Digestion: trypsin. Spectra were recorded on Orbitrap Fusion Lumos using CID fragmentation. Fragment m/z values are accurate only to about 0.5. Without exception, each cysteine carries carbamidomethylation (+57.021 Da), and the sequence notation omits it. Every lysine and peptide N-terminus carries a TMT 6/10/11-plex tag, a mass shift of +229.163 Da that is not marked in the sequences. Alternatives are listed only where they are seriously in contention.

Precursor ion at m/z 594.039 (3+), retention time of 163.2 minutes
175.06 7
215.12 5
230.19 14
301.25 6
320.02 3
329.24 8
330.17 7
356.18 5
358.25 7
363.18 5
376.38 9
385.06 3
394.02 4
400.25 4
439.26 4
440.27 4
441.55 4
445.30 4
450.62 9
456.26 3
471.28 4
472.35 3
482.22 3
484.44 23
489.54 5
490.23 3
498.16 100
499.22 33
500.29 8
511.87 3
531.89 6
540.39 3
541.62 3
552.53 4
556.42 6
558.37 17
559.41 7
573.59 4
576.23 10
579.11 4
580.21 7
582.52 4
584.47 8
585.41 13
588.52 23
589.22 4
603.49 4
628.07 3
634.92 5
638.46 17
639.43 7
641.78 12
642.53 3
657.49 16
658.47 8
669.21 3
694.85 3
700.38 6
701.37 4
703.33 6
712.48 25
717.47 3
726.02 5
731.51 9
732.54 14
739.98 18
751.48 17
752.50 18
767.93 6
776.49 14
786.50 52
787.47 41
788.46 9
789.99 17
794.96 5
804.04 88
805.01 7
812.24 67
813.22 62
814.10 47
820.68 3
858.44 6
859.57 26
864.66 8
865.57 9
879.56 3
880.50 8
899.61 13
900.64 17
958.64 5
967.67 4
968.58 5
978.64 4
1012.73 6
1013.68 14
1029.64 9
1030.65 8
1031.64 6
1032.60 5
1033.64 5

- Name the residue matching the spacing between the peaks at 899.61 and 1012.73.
  Taking the difference yields 113.12, in agreement with leucine or isoleucine (L/I), residue mass 113.08.

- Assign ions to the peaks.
  175.06 y1 | 498.16 y8^2+ | 358.25 b1 | 445.30 b2 | 558.37 b3 | 657.49 b4 | 786.50 b5 | 899.61 b6 | 450.62 b6^2+ | 1012.73 b7 | 641.78 b9^2+ | 638.46 y5-NH3 | 751.48 y6-NH3 | 540.39 b3-H2O | 559.41 b3 isotope | 658.47 b4 isotope

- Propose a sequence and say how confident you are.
  1. QSLVELLIRPVQR (near certain, 99%)

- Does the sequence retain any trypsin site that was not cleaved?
  Count: 0.

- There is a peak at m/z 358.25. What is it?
  m/z 358.25 is identified as b1, representing the first residue (Q), charge 1+.